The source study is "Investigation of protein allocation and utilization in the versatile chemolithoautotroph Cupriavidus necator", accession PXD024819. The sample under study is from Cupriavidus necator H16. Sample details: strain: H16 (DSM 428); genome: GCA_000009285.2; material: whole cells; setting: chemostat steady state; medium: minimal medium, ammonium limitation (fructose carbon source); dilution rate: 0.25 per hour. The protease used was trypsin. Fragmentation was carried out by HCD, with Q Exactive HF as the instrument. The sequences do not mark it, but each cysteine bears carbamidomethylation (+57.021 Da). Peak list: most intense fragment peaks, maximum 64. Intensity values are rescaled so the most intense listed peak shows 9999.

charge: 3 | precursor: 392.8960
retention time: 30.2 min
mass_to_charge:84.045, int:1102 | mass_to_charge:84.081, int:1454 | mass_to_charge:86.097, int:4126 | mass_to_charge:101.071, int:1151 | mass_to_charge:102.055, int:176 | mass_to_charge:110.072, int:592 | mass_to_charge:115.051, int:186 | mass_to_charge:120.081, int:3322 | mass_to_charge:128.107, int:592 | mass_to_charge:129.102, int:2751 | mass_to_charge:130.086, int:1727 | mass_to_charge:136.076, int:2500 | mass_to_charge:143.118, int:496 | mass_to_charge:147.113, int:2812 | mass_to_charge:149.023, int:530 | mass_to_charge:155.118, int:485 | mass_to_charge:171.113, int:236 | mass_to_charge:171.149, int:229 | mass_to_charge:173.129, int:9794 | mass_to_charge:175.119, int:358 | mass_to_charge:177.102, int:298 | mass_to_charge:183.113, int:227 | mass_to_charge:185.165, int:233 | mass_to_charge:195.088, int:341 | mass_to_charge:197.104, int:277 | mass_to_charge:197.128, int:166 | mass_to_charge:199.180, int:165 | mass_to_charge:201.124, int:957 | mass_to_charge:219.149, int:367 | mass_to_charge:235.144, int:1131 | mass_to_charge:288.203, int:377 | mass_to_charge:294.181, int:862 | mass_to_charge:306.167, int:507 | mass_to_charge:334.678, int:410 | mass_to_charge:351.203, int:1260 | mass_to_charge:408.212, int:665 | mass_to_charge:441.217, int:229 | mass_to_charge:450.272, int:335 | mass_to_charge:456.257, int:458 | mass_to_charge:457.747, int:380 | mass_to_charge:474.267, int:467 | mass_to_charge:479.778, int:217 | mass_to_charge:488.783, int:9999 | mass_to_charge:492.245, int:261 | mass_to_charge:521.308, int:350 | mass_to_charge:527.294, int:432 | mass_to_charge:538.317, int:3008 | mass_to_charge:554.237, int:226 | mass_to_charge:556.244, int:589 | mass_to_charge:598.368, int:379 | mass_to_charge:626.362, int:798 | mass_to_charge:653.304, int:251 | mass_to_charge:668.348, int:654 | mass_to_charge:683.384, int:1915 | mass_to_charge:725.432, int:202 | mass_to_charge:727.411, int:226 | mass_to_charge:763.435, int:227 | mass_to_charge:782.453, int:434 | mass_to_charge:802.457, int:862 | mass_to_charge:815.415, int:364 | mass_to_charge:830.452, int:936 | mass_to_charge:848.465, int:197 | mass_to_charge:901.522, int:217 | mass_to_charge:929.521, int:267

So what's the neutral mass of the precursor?
Result 1175.666 Da; calc: (m/z − 1.00728) × 3.

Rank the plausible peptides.
TVGRLEAVGFK
Confidence in the match: confident, 99%
Alternative assignments: nothing close

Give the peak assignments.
{"84.045": "immonium E-H2O", "84.081": "immonium K-NH3", "86.097": "immonium L/I", "102.055": "immonium E", "120.081": "immonium F", "129.102": "y_1-H2O", "130.086": "y_1-NH3", "143.118": "internal-AV-CO", "147.113": "y_1", "171.113": "internal-AV", "173.129": "a_2", "183.113": "b_2-H2O", "201.124": "b_2", "294.181": "y_2", "351.203": "y_3", "450.272": "y_4", "456.257": "internal-GRLE", "479.778": "y_9-H2O(2+)", "488.783": "y_9(2+)", "521.308": "y_5", "538.317": "y_10(2+)", "727.411": "b_7", "763.435": "y_7", "901.522": "y_8-H2O"}

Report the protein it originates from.
N-acetyltransferase family protein (pat, Q0K5S7), residues 160 to 170.